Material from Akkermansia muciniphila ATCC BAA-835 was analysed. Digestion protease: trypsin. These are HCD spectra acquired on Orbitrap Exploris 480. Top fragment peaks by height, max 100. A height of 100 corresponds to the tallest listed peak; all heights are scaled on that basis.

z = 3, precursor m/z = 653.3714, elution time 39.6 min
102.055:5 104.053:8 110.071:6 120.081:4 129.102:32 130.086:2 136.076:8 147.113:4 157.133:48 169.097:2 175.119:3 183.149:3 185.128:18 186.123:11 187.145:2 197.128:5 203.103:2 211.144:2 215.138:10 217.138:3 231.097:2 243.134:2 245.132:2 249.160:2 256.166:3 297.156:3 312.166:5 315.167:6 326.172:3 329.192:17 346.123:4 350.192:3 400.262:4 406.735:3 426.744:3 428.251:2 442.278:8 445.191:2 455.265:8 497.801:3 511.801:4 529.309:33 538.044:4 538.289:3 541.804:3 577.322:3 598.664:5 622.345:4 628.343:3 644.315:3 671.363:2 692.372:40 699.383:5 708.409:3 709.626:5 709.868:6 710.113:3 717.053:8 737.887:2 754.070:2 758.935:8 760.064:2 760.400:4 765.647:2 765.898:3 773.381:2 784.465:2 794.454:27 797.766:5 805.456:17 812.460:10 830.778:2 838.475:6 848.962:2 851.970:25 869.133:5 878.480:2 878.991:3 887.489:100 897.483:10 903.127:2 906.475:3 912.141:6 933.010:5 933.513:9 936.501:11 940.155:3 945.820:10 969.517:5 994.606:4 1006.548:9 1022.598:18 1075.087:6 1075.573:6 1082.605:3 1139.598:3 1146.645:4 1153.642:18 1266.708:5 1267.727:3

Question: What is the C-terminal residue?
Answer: Arginine, i.e. R.

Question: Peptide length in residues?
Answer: Residues: 18.

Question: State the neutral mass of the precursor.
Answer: Result 1957.092 Da; calc: (m/z − 1.00728) × 3.

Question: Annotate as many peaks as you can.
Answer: y1 = 175.119; y3 = 329.192; y4 = 442.278; y5 = 529.309; y6 = 692.372; y7 = 805.456; y8 = 936.501; y10 = 1146.645; y12++ = 708.409; y13++ = 758.935; y14++ = 794.454; y15++ = 851.970; y16++ = 887.489; b2 = 185.128; b3 = 256.166; b7 = 699.383; b7++ = 350.192; b8 = 812.460; b8++ = 406.735; b9++ = 455.265; b10 = 1022.598; b10++ = 511.801; b11 = 1153.642; b11++ = 577.322; b12 = 1266.708; y3-NH3 = 312.166; y16-H2O++ = 878.480; a2 = 157.133; a8 = 784.465; a10 = 994.606; int(LP-CO) = 183.149; int(LP) = 211.144; int(IM-CO) = 217.138; int(IM) = 245.132; immonium M = 104.053; immonium Y = 136.076

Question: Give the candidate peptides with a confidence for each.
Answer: AIADATRLPIMLYSIPGR
Estimated probability: 0.99